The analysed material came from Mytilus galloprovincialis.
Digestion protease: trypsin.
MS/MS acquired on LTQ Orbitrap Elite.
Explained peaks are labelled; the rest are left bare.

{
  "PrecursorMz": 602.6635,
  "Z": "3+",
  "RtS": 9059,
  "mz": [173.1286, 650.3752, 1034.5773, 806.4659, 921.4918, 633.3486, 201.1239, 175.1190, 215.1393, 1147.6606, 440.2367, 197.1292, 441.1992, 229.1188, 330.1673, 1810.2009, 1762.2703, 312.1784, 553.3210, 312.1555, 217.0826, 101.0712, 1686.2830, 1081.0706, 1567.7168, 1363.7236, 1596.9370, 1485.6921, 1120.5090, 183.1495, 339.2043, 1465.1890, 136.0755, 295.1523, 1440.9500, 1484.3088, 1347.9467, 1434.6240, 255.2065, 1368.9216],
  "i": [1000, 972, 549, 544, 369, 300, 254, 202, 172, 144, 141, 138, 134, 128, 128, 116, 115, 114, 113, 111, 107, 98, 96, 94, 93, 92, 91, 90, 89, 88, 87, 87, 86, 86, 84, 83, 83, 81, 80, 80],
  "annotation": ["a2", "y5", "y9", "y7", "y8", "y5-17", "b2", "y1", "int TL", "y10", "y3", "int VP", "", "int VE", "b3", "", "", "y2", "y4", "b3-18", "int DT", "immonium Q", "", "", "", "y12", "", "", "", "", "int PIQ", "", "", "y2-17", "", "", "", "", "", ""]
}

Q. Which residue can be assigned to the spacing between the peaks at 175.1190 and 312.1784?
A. The gap amounts to 137.0594; the matching residue is histidine (H) at residue mass 137.0589.

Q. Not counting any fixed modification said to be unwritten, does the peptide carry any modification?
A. Modifications to report: none.

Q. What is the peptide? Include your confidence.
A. TVELDTLLDGVPIQHR
Estimated confidence: almost certain, 99%

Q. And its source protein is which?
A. Actin-modulator (MGAL_10B092197A, A0A8B6E885), residues 113 to 128.

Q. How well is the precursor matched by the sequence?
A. The computed m/z is 602.6634; the error is therefore +0.2 ppm.

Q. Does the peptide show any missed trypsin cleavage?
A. The peptide contains none.

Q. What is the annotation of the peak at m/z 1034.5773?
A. Assignment for m/z 1034.5773: y9, i.e. the last 9 residues (LDGVPIQHR), charge 1+.